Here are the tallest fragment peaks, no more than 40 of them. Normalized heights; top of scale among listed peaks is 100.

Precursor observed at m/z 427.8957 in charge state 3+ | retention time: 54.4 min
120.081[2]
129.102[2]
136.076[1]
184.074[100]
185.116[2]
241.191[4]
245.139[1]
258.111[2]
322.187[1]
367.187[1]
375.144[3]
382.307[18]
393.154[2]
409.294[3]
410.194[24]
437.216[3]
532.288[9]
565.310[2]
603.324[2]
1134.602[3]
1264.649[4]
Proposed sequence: RLFDANKDRF
Estimated confidence: high
Runners-up: none
Chemical formula: C57H88N18O16 | Precursor error: +2.1 ppm | Source protein: Glucose-6-phosphate isomerase (GPI, P06744) | Taxon: Homo sapiens | Neutral mass: 1280.665 Da
Ions assigned: F immonium at 120.081; y2 at 322.187; y6-17^2 at 367.187; y3 at 437.216; b4 at 532.288; y4 at 565.310; b5 at 603.324

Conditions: Material from Homo sapiens was analysed. Conditions of this sample: material: primary tumor tissue (colon); clinical group: mucinous adenocarcinoma; extract: HLA class I peptides (W6/32 immunoprecipitation). Enzyme field: none; sample not digested. Source instrument: Orbitrap Ascend.